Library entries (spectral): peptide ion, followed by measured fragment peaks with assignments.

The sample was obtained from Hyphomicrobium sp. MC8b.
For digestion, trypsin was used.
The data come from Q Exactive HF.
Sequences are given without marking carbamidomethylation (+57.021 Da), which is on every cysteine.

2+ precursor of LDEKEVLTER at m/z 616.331
- 86.097 [40] [Imm-L/I]
- 101.072 [4]
- 102.055 [11] [Imm-E]
- 110.072 [3]
- 112.087 [4] [Imm-R-NH3]
- 115.086 [3]
- 129.102 [100]
- 129.113 [4] [Imm-R]
- 136.076 [3]
- 157.133 [4]
- 158.092 [5] [y1-NH3]
- 173.128 [3]
- 175.119 [45] [y1]
- 183.113 [9]
- 187.144 [9] [LT-CO internal]
- 195.113 [3]
- 201.123 [22] [a2]
- 212.403 [14]
- 215.139 [3] [LT internal]
- 222.124 [3]
- 229.118 [36] [b2]
- 231.098 [3] [TE internal]
- 240.134 [47] [EK-H2O internal]
- 244.167 [3]
- 245.077 [9] [DE internal]
- 258.145 [4] [EK internal]
- 269.125 [4]
- 287.135 [3] [y2-NH3]
- 302.147 [3]
- 304.161 [5] [y2]
- 319.172 [4]
- 337.150 [4]
- 358.159 [5] [b3]
- 369.178 [9] [EKE-H2O internal]
- 387.189 [4] [EKE internal]
- 388.183 [5] [y3-NH3]
- 405.211 [18] [y3]
- 410.558 [3]
- 432.256 [4]
- 437.751 [12] [y7^2+]
- 450.237 [3]
- 468.242 [4] [b4-H2O]
- 493.270 [10] [y8-H2O^2+]
- 501.266 [5] [y4-NH3]
- 504.294 [5]
- 518.294 [44] [y4]
- 559.789 [5] [y9^2+]
- 597.292 [3] [b5-H2O]
- 645.280 [4]
- 646.275 [3]
- 716.329 [4]
- 717.319 [9]
- 728.396 [17] [y6-H2O]
- 746.404 [93] [y6]
- 874.499 [27] [y7]
- 1003.542 [14] [y8]
- 1118.562 [12] [y9]
Assignment confidence: 0.99

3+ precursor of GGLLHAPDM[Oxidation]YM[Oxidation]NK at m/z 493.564
- 110.072 [95] [Imm-H]
- 115.050 [11] [b2]
- 115.087 [8]
- 116.071 [7]
- 120.081 [39]
- 129.102 [73] [y1-H2O]
- 130.086 [8] [y1-NH3]
- 131.081 [8] [y2^2+]
- 136.076 [35] [Imm-Y]
- 136.086 [7]
- 143.118 [28]
- 147.113 [26] [y1]
- 157.133 [7]
- 158.092 [11]
- 159.092 [23]
- 166.061 [10]
- 169.133 [10]
- 175.119 [100]
- 181.108 [22]
- 185.165 [30]
- 205.098 [7]
- 209.104 [46]
- 213.159 [9]
- 223.156 [7]
- 226.119 [17]
- 228.135 [19] [b3]
- 230.129 [26]
- 231.112 [30]
- 233.129 [8]
- 234.123 [8]
- 244.130 [7] [y2-NH3]
- 248.137 [8]
- 248.161 [22]
- 251.150 [66]
- 253.166 [11]
- 261.125 [11]
- 261.156 [22] [y2]
- 271.175 [8]
- 272.180 [9]
- 305.133 [6]
- 322.188 [39] [LHA internal]
- 364.235 [8] [LLH internal]
- 408.187 [17] [y3]
- 417.221 [21]
- 450.219 [8]
- 463.182 [11]
- 474.282 [25]
- 507.258 [9] [y4-CH4SO]
- 513.278 [36]
- 521.319 [7] [a6]
- 532.248 [7]
- 549.305 [21] [b6]
- 571.262 [16] [y4]
- 613.289 [19]
- 626.359 [24]
- 654.305 [10]
- 710.335 [18]
- 717.367 [9]
- 774.372 [29]
- 848.348 [6]
- 856.440 [7]
- 866.377 [19] [y7-CH4SO]
- 873.405 [6]
- 937.400 [10]
Assignment confidence: 0.99

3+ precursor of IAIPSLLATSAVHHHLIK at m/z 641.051
- 136.076 [14]
- 143.118 [20]
- 147.113 [15] [y1]
- 157.097 [12]
- 157.134 [63] [a2]
- 158.093 [6]
- 159.076 [19]
- 159.113 [17]
- 167.081 [21]
- 173.128 [12]
- 175.118 [27]
- 183.150 [5]
- 185.092 [26]
- 185.128 [100] [b2]
- 187.108 [13]
- 201.124 [18]
- 216.097 [21]
- 240.134 [4]
- 251.150 [5]
- 260.197 [9] [y2]
- 275.125 [10]
- 280.165 [29] [IPS-H2O internal]
- 289.160 [4]
- 298.176 [38] [IPS internal]
- 298.210 [4] [b3]
- 301.189 [4]
- 316.150 [5]
- 329.691 [19]
- 330.188 [5]
- 383.265 [12]
- 411.259 [10] [IPSL internal]
- 482.294 [4] [b5]
- 510.340 [11] [y4]
- 626.331 [5]
- 638.347 [4]
- 639.317 [5]
- 647.395 [16] [y5]
- 663.883 [4] [y12^2+]
- 698.298 [5]
- 703.834 [12]
- 704.340 [15]
- 753.367 [9]
- 784.463 [17] [y6]
- 796.888 [25]
- 812.456 [5] [y15^2+]
- 823.380 [14]
- 881.946 [10]
- 882.435 [10]
- 883.462 [4]
- 910.412 [14]
- 936.513 [5]
- 937.509 [10]
- 938.515 [10]
- 954.499 [11]
- 997.439 [36]
- 1041.588 [13] [y9]
- 1067.574 [4]
- 1068.564 [5]
- 1096.506 [10]
- 1142.645 [22] [y10]
- 1143.633 [11]
- 1213.683 [18] [y11]
- 1214.667 [15]
- 1326.745 [6] [y12]
Assignment confidence: 0.99